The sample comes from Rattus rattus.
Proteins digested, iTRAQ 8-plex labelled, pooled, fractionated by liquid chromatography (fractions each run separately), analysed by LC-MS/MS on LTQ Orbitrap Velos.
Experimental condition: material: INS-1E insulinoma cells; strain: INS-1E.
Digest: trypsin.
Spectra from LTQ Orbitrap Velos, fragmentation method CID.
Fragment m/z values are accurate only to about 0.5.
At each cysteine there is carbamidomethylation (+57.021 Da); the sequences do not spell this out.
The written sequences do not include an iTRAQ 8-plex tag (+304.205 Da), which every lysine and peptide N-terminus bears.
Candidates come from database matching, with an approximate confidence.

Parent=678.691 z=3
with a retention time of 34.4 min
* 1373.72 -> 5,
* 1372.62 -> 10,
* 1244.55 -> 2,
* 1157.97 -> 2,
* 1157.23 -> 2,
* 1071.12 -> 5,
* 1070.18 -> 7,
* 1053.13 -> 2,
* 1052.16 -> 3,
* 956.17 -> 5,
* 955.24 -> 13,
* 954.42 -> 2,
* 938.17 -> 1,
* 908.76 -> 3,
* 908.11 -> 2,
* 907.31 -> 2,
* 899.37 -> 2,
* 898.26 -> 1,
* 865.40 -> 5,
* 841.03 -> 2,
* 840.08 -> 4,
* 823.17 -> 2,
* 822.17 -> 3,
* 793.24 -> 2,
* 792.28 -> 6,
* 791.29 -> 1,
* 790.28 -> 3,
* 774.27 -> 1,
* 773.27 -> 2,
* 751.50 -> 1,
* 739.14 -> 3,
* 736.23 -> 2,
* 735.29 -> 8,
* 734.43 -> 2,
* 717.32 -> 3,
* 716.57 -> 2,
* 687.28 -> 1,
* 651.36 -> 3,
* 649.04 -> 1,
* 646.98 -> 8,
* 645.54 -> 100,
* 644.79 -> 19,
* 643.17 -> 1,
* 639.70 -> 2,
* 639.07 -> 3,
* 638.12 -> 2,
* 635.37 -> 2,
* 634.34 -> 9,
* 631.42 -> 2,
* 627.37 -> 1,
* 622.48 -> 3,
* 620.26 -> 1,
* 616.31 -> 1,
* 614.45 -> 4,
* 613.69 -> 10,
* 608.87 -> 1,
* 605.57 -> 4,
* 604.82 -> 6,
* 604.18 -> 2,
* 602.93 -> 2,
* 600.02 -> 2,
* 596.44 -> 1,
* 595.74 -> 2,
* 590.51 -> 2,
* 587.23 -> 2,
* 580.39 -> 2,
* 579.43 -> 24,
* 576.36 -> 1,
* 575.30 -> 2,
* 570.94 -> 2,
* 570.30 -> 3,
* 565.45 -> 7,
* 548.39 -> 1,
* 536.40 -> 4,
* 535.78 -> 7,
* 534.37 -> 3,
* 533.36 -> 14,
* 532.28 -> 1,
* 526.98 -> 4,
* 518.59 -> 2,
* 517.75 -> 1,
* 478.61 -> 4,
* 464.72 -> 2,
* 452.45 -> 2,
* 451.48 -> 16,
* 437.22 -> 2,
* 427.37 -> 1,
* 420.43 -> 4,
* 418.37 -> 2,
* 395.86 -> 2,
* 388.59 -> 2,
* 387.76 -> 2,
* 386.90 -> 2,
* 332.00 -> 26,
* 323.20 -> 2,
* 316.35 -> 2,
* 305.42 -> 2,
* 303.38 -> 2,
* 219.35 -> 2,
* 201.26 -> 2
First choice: DITTGYDSSQPNK
Confidence: almost certain, 99%
Other contenders: none close
Intensity explained: 54%
Precursor neutral mass: 2033.051 Da
Identified fragments:
mz,ion
645.54,y(3)-NH3
332.00,y(3)^2
579.43,b(8)^2
451.48,y(1)
533.36,b(2)
955.24,b(6)
1372.62,b(10)
613.69,b(9)-H2O^2 or y(8)-NH3^2
634.34,b(3)
535.78,b(7)^2
565.45,y(2)
956.17,b(6) 13C
1373.72,b(10) 13C
717.32,b(4)-H2O
534.37,b(2) 13C
1244.55,b(9)
452.45,y(1) 13C
635.37,b(3) 13C